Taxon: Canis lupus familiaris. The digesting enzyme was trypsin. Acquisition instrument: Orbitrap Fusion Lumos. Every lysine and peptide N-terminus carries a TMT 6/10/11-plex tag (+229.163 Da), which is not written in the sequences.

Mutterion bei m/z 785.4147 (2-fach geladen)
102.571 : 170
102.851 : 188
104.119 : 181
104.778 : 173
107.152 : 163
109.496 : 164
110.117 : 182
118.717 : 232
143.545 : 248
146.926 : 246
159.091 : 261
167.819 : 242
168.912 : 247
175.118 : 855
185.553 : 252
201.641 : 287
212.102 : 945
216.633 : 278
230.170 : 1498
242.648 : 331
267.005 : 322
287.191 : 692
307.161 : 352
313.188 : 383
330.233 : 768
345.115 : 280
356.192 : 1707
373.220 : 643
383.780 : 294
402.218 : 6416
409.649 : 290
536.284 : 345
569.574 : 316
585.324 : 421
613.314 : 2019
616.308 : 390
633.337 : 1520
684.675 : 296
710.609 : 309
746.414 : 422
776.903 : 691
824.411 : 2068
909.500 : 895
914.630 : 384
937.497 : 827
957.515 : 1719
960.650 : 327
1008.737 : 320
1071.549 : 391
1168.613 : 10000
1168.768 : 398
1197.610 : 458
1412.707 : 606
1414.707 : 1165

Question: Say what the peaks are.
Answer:
175.118	y1
212.102	internal PN
230.170	cleaved tag
287.191	b1
356.192	y3-17
373.220	y3
402.218	b2
536.284	y4
585.324	a4
613.314	b4
616.308	y5-17
633.337	y5
746.414	y6
776.903	prec-17^2
824.411	b6
909.500	a7
937.497	b7
957.515	y8
1071.549	y9
1168.613	y10
1197.610	b9

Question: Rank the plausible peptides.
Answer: GDPNPNIPYPTR
Estimated probability: 99%

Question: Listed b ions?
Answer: b1, b2, b4, b6, b7 and b9.

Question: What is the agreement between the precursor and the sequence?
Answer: The error is -0.1 ppm relative to the theoretical m/z of 785.4148.

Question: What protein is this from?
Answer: carnitine O-palmitoyltransferase (CPT1A, A0A8C0S023), residues 506 to 517.